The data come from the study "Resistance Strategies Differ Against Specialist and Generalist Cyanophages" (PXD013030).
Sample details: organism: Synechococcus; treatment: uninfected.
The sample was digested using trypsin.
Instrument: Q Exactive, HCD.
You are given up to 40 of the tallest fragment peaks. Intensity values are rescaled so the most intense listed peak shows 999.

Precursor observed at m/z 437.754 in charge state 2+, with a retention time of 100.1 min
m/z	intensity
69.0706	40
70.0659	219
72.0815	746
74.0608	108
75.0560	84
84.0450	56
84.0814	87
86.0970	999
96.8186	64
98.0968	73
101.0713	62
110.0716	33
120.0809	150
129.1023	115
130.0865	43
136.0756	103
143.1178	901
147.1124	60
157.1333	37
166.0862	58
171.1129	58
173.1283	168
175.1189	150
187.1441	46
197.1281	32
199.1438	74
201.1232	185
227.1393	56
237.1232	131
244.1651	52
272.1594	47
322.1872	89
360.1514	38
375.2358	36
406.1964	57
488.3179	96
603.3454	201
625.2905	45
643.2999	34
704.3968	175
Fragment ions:
mz,ion
175.1189,y1
375.2358,y3
488.3179,y4
603.3454,y5
704.3968,y6
171.1129,b1
272.1594,b2
143.1178,a1
244.1651,a2
173.1283,internal LS-CO
201.1232,internal LS
74.0608,imm(T)
86.0970,imm(L/I)
Proposed peptides:
* [Carbamidomethyl]-ITDLLSR (high, 85%)
Modified residues: carbamidomethylation on the N-terminus; Formula: C37H67N11O13; Theoretical neutral mass: 873.4920 Da; Explained intensity: 55%; Bonds covered: 5 of 6; Stretches of unproven order: L5-S6